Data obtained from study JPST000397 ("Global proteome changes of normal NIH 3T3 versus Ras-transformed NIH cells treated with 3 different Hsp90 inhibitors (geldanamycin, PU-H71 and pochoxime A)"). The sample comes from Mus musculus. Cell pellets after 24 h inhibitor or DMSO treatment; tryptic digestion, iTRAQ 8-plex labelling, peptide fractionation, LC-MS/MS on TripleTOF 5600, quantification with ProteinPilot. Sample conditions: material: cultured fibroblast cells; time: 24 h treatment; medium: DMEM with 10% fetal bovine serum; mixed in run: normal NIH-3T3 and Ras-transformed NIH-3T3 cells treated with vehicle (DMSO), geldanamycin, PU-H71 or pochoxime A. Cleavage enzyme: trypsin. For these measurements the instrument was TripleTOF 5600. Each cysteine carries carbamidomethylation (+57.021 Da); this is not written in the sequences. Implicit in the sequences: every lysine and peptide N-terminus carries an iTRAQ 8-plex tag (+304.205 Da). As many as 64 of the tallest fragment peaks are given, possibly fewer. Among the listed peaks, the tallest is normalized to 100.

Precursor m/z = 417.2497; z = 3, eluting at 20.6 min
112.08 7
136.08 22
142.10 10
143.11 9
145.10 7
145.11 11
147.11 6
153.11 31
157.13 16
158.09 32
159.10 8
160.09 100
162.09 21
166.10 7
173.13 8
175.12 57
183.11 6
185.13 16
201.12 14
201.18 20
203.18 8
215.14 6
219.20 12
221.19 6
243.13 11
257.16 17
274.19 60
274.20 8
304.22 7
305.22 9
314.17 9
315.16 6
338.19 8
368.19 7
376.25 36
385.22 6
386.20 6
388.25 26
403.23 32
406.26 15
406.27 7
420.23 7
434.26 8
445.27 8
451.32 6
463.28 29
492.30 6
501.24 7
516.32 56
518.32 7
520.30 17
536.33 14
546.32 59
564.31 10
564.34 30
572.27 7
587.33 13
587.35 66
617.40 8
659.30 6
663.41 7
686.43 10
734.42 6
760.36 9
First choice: TGTVALEVR, 0.99
Formula: C47[13C]7H96N15[15N]O17 | Calculated monoisotopic mass: 1248.7345 Da | Precursor mass error: -5.7 ppm | Backbone bonds with an ion: 8 of 8 | From protein: Fatty acid synthase (Fasn, P19096) | Neutral mass: 1248.727 Da
Fragment assignments:
112.08 7 ?
136.08 22 ?
142.10 10 ?
143.11 9 ?
145.10 7 ?
145.11 11 ?
147.11 6 ?
153.11 31 ?
157.13 16 ?
158.09 32 y1-NH3
159.10 8 ?
160.09 100 ?
162.09 21 ?
166.10 7 ?
173.13 8 TV-CO internal
175.12 57 y1
183.11 6 TV-H2O internal
185.13 16 AL internal
201.12 14 TV internal
201.18 20 ?
203.18 8 ?
215.14 6 ?
219.20 12 ?
221.19 6 ?
243.13 11 ?
257.16 17 y2-NH3
274.19 60 y2
274.20 8 ?
304.22 7 ?
305.22 9 ?
314.17 9 ?
315.16 6 ?
338.19 8 ?
368.19 7 ?
376.25 36 ?
385.22 6 y3-H2O
386.20 6 y3-NH3
388.25 26 ?
403.23 32 y3
406.26 15 b1
406.27 7 ?
420.23 7 ?
434.26 8 ?
445.27 8 b2-H2O
451.32 6 ?
463.28 29 b2
492.30 6 ?
501.24 7 ?
516.32 56 y4
518.32 7 ?
520.30 17 ?
536.33 14 a3
546.32 59 b3-H2O
564.31 10 ?
564.34 30 b3
572.27 7 ?
587.33 13 ?
587.35 66 y5
617.40 8 ?
659.30 6 ?
663.41 7 b4
686.43 10 y6
734.42 6 b5
760.36 9 ?